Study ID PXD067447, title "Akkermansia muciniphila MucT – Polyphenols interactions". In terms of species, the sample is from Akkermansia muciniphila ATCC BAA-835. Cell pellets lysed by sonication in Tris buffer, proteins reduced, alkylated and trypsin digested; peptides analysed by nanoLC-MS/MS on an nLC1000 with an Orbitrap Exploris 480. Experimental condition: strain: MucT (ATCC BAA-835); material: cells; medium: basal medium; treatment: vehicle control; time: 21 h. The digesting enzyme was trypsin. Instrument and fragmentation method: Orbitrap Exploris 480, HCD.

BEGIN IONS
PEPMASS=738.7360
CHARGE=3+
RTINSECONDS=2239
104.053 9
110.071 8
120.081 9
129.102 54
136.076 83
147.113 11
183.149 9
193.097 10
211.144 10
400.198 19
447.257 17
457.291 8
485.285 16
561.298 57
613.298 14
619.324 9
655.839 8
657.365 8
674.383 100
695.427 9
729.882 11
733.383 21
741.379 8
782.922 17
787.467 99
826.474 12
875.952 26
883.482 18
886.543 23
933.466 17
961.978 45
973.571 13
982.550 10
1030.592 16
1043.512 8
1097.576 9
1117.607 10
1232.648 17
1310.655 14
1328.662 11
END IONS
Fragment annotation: 147.113 (y1 +K); 447.257 (y5); 561.298 (y6 +N); 674.383 (y7 +L); 787.467 (y8 +I); 886.543 (y9 +V); 973.571 (y10 +S); 1030.592 (y11 +G); 1117.607 (y12 +S); 1232.648 (y13 +D); 485.285 (b4); 695.427 (b6 +PL); 826.474 (b7 +M); 883.482 (b8 +G); 982.550 (b9 +V); 1097.576 (b10 +D); 1328.662 (b13 +SGS); 129.102 (y1-H2O); 657.365 (y7-NH3); 1310.655 (b13-H2O); 655.839 (b13-H2O²⁺); 875.952 (b17-NH3²⁺); 457.291 (a4); 183.149 (internal PL-CO); 211.144 (internal PL); 613.298 (internal PLMGVD); 104.053 (Imm-M)
Candidate: IKGWPLMGVDSGSVILNGSGVK
Match confidence: secure, 99%
Elemental formula: C99H164N26O29S; Monoisotopic mass: 2213.1878 Da; Matched intensity: 70%; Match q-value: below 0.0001; From protein: AsmA-like C-terminal domain-containing protein (Amuc_1639, B2UM15); Taxon: Akkermansia muciniphila